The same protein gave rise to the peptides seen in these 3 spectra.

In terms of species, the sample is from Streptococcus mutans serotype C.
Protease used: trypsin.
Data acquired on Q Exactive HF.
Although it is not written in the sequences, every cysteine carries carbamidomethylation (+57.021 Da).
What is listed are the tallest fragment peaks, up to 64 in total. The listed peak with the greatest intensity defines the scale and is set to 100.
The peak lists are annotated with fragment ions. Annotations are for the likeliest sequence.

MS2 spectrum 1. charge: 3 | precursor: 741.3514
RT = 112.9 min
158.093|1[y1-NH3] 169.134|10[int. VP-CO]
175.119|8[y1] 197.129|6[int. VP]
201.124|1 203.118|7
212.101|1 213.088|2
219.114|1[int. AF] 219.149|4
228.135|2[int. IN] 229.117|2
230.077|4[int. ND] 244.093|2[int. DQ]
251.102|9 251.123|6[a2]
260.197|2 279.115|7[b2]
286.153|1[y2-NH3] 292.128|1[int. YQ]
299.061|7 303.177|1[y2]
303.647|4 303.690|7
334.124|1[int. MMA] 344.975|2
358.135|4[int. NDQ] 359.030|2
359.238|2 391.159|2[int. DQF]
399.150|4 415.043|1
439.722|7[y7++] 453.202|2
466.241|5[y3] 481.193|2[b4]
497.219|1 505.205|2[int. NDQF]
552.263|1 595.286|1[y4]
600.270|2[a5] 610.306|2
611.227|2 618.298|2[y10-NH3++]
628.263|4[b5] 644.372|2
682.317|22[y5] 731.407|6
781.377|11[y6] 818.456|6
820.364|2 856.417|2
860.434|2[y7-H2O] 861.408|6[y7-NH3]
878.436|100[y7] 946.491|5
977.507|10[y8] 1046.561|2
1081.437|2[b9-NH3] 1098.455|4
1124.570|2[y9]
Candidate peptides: {"FMMAFINDQFVPVSEYQR": 0.99}

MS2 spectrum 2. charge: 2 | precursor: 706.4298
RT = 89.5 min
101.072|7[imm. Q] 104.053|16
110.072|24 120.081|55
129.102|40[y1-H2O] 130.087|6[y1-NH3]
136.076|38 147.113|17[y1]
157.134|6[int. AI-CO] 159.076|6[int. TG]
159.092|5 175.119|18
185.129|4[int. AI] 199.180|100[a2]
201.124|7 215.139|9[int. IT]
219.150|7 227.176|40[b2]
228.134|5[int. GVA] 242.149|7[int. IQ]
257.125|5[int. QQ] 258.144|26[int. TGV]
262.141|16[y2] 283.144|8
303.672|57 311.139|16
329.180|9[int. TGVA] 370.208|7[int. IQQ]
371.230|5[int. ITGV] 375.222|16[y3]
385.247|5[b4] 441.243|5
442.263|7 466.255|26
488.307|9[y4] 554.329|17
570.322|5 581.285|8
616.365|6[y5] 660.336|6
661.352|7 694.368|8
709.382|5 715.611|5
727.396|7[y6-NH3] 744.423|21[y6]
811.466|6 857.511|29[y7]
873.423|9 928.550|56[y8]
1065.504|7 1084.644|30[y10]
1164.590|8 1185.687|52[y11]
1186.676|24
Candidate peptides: {"LITGVAIQQLIDK": 0.99}

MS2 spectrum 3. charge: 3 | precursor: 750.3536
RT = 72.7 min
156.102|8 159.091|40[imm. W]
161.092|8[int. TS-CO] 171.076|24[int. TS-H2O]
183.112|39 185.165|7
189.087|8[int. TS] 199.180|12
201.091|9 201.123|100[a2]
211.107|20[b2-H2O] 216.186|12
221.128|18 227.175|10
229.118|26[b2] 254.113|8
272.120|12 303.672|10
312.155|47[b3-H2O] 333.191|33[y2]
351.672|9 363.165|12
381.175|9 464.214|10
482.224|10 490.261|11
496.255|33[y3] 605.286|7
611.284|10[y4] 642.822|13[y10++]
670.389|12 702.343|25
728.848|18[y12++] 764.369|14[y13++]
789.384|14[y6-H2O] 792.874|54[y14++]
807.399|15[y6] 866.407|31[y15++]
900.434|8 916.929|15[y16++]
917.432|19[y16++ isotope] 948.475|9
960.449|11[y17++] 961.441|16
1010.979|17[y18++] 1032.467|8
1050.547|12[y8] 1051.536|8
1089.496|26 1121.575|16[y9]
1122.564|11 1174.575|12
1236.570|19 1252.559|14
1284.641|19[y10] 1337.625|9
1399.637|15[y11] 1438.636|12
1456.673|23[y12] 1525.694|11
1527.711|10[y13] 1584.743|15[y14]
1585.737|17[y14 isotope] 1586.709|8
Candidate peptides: {"EVTSTFGAGDYASRPVDYWK": 0.99}

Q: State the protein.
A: Serine hydrolase (IGS65_003695, A0AAX1K4A0).

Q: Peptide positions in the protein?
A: LITGVAIQQLIDK (94-106), EVTSTFGAGDYASRPVDYWK (242-261), FMMAFINDQFVPVSEYQR (262-279).

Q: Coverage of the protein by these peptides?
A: Of the 359 residues in the protein, the peptides cover 51, or 14%.